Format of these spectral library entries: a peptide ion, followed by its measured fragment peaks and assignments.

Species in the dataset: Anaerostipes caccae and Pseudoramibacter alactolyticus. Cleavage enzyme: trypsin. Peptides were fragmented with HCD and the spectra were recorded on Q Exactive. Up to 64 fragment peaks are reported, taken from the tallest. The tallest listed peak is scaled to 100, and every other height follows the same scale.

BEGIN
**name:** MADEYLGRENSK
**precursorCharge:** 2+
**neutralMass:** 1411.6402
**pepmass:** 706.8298
104.053 69 = imm(M); 110.072 12; 117.096 14; 120.081 14; 127.087 15; 129.102 73 = y1-H2O; 130.069 22; 130.086 24 = y1-NH3;
134.669 11; 136.076 37 = imm(Y); 137.058 12; 139.740 12; 143.473 13; 147.113 43 = y1; 152.071 14; 173.129 16;
175.090 86 = a2; 179.079 12; 186.125 15; 190.907 15; 203.085 43 = b2; 213.121 14; 218.150 18; 234.145 30 = y2;
245.077 31 = internal DE; 314.171 36; 316.116 21 = internal ADE; 318.113 65 = b3; 337.827 14; 348.191 24 = y3; 408.140 17 = internal DEY; 447.154 32 = b4;
457.331 19; 484.257 19; 539.265 15 = y9-H2O²⁺; 548.275 29 = y9²⁺; 562.261 19; 582.228 20; 605.789 43 = y10²⁺; 620.865 16;
633.328 15 = y5; 641.301 38 = y11²⁺; 642.389 20; 643.814 15; 673.332 16 = y6-NH3; 689.316 27; 690.357 100 = y6; 691.347 29;
692.825 16; 697.810 19 = precursor-H2O²⁺; 786.415 21 = y7-NH3; 803.438 96 = y7; 804.430 38; 838.397 19; 929.239 18; 966.497 86 = y8;
967.488 24; 1095.533 29 = y9; 1179.495 19 = b10; 1193.535 20 = y10-NH3; 1210.566 87 = y10; 1211.551 37; 1281.588 35 = y11
END
Posterior probability: 0.99

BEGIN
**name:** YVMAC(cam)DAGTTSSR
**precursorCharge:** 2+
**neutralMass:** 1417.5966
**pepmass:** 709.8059
104.053 10 = imm(M); 105.926 2; 110.072 2; 129.102 15; 130.069 2; 131.118 3; 133.043 8 = imm(C(cam)); 136.076 71 = imm(Y);
155.118 3; 158.092 4 = y1-NH3; 175.091 11 = internal MA-CO; 175.119 8 = y1; 182.492 2; 195.959 2; 203.084 7 = internal MA; 203.120 2 = internal VM-CO;
231.116 3 = internal VM; 232.074 3 = internal AC(cam); 235.144 100 = a2; 236.960 2; 242.150 5; 256.092 3; 262.151 2 = y2; 263.139 61 = b2;
268.129 2; 270.266 2; 276.065 7 = internal C(cam)D; 302.154 2 = internal VMA; 347.100 5 = internal AC(cam)D; 349.187 2; 363.113 3 = internal MAC(cam); 366.144 3;
394.179 13 = b3; 450.230 11 = y4; 465.215 4 = b4; 468.696 2 = y9-H2O²⁺; 471.266 2; 477.696 2 = y9²⁺; 478.140 4 = internal MAC(cam)D; 551.275 7 = y5;
557.919 2; 586.320 4; 608.212 2; 608.299 26 = y6; 679.226 3; 679.336 38 = y7; 700.336 2; 794.362 34 = y8;
795.350 6; 863.388 4; 936.377 3 = y9-H2O; 937.357 4; 954.393 51 = y9; 976.470 3; 1007.392 2; 1014.556 3;
1025.431 59 = y10; 1047.505 2; 1048.502 2; 1065.453 2; 1156.471 76 = y11; 1176.538 6; 1177.595 9; 1255.521 3
END
Posterior probability: 0.99